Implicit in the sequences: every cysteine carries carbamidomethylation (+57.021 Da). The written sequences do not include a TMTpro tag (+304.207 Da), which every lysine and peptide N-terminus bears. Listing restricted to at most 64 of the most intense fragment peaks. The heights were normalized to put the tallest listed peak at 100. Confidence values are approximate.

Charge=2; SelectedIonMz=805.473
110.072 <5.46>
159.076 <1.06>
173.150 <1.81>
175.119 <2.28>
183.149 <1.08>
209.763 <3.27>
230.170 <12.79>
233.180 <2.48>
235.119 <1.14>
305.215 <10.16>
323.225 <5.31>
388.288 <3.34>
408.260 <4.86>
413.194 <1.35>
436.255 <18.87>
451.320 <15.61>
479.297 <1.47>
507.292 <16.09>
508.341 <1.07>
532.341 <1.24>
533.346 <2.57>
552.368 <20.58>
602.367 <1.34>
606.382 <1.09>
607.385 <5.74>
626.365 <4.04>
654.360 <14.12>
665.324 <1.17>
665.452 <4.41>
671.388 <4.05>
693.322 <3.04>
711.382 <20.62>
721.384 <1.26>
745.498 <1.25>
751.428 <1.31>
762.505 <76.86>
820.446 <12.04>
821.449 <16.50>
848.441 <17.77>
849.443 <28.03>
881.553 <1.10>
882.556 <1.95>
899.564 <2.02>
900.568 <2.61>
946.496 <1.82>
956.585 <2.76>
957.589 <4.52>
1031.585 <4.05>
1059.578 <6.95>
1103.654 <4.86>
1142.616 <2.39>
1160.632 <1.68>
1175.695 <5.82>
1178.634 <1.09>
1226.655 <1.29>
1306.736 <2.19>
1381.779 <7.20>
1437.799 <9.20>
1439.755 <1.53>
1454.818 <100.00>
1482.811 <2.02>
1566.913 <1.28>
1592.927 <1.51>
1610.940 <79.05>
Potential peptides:
#1 MAFGHPITK | confident, 99%
Modifications: only the fixed ones
Molecular formula: C62[13C]14H122N14[15N]4O17S
Theoretical neutral mass: 1608.9307 Da
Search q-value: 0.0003
Taxon: Python bivittatus
Neutral mass: 1608.931 Da
Annotation:
imm H	110.072
cleaved tag	305.215
a1	408.260
int(AFGH)	413.194
b1	436.255
y1	451.320
a2	479.297
b2	507.292
y2	552.368
a3	626.365
b3	654.360
y3	665.452
b4	711.382
y4	762.505
a5	820.446
b5	848.441
y5-18	881.553
y5	899.564
y6	956.585
y7	1103.654

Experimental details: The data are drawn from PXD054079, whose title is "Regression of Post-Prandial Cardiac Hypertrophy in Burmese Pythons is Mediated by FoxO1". Organism of origin: Python bivittatus. Recorded for this sample: material: heart ventricle tissue; mixed: pooled feeding timepoints (TMT multiplex). The proteins had been digested by trypsin. These spectra were measured on Q Exactive HF-X. Peaks come from MaxQuant's processed lists, in which most multiply charged fragments are given as 1+.